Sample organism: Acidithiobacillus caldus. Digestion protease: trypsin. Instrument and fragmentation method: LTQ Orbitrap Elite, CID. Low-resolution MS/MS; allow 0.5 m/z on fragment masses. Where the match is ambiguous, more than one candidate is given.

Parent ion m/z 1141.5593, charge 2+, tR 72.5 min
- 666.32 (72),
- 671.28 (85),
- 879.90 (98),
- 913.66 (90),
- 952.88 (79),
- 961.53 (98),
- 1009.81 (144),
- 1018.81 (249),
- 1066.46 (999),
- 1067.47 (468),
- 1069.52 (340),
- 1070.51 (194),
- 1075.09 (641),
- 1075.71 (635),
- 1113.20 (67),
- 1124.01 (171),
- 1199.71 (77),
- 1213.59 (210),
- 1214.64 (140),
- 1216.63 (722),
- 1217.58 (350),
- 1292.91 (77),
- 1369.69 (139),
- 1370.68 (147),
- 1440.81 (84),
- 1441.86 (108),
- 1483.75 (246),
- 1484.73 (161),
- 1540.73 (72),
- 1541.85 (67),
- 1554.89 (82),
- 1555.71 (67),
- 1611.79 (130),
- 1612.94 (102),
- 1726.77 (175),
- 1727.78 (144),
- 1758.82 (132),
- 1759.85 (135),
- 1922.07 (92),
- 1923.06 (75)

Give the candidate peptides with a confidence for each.
IEEALGDNARFPGLGAFYNLD
Chance of being right: 99%
Runners-up: none found

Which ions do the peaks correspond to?
671.28 = y5 | 879.90 = b17 2+ | 961.53 = b18 2+ | 1066.46 = y10 | 1067.47 = y10 13C | 1069.52 = b10 | 1070.51 = b10 13C | 1075.09 = b20 2+ | 1199.71 = b11-NH3 | 1213.59 = y11 | 1214.64 = y11 13C | 1216.63 = b11 | 1217.58 = b11 13C | 1369.69 = y12 | 1370.68 = b13 | 1440.81 = y13 | 1483.75 = b14 | 1484.73 = b14 13C | 1540.73 = b15 | 1541.85 = b15 13C | 1554.89 = y14 | 1555.71 = y14 13C | 1611.79 = b16 | 1612.94 = b16 13C | 1726.77 = y16 | 1727.78 = y16 13C | 1758.82 = b17 | 1759.85 = b17 13C | 1922.07 = b18 | 1923.06 = b18 13C

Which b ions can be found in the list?
b10, b11, b13, b14, b15, b16, b17, b18 and b20.

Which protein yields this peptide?
Enolase (eno, A0A1E7YMS9), residues 406 to 426.

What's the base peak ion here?
The peak at m/z 1066.46 belongs to y10, i.e. the last 10 residues (PGLGAFYNLD), charge 1+.